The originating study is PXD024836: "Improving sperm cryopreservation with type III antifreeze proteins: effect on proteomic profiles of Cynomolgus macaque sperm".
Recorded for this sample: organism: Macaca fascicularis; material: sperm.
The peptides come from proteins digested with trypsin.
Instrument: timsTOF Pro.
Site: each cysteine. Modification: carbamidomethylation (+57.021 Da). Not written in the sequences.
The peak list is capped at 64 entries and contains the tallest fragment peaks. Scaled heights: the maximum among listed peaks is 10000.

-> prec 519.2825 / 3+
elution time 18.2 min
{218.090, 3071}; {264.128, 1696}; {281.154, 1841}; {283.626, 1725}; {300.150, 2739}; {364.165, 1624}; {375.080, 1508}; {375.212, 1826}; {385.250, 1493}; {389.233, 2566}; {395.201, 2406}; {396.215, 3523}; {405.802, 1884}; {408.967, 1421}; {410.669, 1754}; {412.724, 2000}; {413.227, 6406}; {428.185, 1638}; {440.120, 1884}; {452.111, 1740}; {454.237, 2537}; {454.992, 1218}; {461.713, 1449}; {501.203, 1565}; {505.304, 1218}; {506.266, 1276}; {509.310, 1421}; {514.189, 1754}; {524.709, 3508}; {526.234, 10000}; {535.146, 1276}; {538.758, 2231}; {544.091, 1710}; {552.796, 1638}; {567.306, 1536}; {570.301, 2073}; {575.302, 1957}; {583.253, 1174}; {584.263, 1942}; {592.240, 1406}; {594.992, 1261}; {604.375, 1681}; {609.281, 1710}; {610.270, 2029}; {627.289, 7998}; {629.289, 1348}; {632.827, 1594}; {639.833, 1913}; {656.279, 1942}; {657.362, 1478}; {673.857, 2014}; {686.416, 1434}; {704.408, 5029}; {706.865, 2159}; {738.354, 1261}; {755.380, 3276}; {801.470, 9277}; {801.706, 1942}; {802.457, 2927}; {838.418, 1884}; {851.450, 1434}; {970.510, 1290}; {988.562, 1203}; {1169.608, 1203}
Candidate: unassigned
Observed mass: 1554.826 Da